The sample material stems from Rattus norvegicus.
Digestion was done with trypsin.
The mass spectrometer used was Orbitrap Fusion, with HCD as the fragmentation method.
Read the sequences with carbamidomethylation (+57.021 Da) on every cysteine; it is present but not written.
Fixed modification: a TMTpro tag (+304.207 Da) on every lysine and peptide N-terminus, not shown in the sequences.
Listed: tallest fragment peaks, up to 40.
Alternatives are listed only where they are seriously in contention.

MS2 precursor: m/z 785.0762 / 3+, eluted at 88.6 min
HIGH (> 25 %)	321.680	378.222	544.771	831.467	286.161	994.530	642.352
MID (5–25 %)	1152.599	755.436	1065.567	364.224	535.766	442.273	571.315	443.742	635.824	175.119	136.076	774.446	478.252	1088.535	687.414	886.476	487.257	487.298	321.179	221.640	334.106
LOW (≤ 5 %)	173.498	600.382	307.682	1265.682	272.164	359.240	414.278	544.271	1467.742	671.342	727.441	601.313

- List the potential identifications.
  HEALMSDLSAYGSSIQALR
Reliability: 99%

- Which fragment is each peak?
  136.076: imm. Y, 175.119: y1, 221.640: b1^2+, 286.161: b2^2+, 321.680: b3^2+, 334.106: int. MSD, 359.240: y3, 378.222: b4^2+, 414.278: a1, 442.273: b1, 443.742: b5^2+, 478.252: b6-H2O^2+, 487.257: b6^2+, 487.298: y4, 535.766: b7-H2O^2+, 544.771: b7^2+, 571.315: b2, 600.382: y5, 601.313: b8^2+, 635.824: b9-H2O^2+, 642.352: b3, 671.342: b10-H2O^2+, 687.414: y6, 727.441: a4, 755.436: b4, 774.446: y7, 831.467: y8, 886.476: b5, 994.530: y9, 1065.567: y10, 1088.535: b7, 1152.599: y11, 1265.682: y12, 1467.742: y14

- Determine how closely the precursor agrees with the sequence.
  The computed m/z is 785.0762; the error is therefore 0.0 ppm.

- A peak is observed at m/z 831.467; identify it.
  Peak m/z 831.467 -> y8: the last 8 residues (GSSIQALR), charge 1+.